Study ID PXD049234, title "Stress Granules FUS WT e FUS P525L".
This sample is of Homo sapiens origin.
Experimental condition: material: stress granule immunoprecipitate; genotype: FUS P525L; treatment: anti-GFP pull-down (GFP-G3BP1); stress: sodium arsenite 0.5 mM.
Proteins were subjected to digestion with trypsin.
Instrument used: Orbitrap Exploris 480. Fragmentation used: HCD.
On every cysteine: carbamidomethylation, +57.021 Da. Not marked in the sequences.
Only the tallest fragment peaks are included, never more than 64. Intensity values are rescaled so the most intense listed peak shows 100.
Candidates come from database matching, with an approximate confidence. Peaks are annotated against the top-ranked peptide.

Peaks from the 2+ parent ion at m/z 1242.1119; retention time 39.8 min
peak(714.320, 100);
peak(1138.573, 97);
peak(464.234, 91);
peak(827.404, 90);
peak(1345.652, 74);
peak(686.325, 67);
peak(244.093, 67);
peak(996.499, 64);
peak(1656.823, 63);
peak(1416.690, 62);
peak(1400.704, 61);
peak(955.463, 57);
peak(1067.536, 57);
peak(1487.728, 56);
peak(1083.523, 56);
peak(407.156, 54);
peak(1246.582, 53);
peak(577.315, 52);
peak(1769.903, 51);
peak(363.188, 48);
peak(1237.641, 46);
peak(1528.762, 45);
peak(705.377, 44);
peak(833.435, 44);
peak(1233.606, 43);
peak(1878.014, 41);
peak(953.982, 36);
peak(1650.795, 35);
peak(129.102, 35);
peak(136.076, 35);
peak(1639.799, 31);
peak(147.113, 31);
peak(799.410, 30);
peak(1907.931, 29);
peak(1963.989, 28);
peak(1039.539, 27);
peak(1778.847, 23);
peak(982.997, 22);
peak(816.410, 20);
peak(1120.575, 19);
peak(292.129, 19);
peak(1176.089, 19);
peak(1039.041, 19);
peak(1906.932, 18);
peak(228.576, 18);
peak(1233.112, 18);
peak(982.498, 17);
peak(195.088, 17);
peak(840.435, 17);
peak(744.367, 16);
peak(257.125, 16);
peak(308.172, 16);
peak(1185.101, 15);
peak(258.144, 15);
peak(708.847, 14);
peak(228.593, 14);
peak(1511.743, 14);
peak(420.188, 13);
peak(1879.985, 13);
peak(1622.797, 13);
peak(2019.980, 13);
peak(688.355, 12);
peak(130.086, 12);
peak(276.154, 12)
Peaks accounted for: 147.113: y1, 276.154: y2, 363.188: y3, 464.234: y4, 577.315: y5, 705.377: y6, 833.435: y7, 996.499: y8, 1067.536: y9, 1138.573: y10, 1237.641: y11, 1400.704: y12, 1528.762: y13, 1656.823: y14, 1769.903: y15, 953.982: y16(2+), 1963.989: y17, 982.498: y17(2+), 1039.041: y18(2+), 1120.575: y19(2+), 244.093: b2, 407.156: b3, 714.320: b6, 827.404: b7, 955.463: b8, 1083.523: b9, 1246.582: b10, 1345.652: b11, 1416.690: b12, 708.847: b12(2+), 1487.728: b13, 744.367: b13(2+), 1650.795: b14, 1778.847: b15, 2019.980: b17, 129.102: y1-H2O, 130.086: y1-NH3, 258.144: y2-H2O, 688.355: y6-NH3, 816.410: y7-NH3, 1511.743: y13-NH3, 1639.799: y14-NH3, 1176.089: y20-NH3(2+), 686.325: a6, 799.410: a7, 1622.797: a14, 1233.112: parent-H2O(2+), 1233.606: parent-NH3(2+), 195.088: internal GH, 257.125: internal QQ, 292.129: internal QY, 308.172: internal LGH, 420.188: internal QQY, 136.076: immonium Y, 982.997: y17(2+) isotope, 1039.539: y18(2+) isotope
Proposed sequence: DQYLGHLQQYVAAYQQLTSEK (confidence 0.99)
Mods: none | Formula: C111H167N29O36 | Monoisotopic mass: 2482.2129 Da | Error: -1.5 ppm | Explained intensity: 93% | Bonds covered: 19 of 20 | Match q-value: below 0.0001 | Species: Homo sapiens | Residues whose order the peaks leave open: D1-Q2